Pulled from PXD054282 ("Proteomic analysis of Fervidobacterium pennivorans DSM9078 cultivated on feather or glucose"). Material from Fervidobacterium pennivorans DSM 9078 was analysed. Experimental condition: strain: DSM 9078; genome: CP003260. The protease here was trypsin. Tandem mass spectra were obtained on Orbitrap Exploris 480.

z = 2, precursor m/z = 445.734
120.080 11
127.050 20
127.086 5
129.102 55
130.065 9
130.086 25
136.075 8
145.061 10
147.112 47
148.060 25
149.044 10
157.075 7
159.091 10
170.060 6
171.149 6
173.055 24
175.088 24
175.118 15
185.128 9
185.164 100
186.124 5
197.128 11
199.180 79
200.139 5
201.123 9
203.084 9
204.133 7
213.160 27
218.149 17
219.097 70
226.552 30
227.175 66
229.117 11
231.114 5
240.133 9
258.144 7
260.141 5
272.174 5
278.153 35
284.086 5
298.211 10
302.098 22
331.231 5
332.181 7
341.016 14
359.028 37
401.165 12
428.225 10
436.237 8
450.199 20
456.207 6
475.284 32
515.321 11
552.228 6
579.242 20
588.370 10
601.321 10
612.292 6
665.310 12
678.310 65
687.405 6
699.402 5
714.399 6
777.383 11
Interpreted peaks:
y1	147.112
y2	278.153
y4	450.199
y5	579.242
y6	678.310
y7	777.383
b2	213.160
y1-H2O	129.102
y1-NH3	130.086
y2-H2O	260.141
a2	185.164
int EGD-H2O	284.086
int EGD	302.098
int VEGD	401.165
Sequence: LVVEGDMK (99%)
Calculated mass: 889.4579 Da | Explained intensity: 38% | Bond coverage: 6 of 7 | Protein: Rad50/SbcC-type AAA domain-containing protein (Ferpe_1043, H9UCA7) | Species: Fervidobacterium pennivorans | Order taken from the database: G5-D6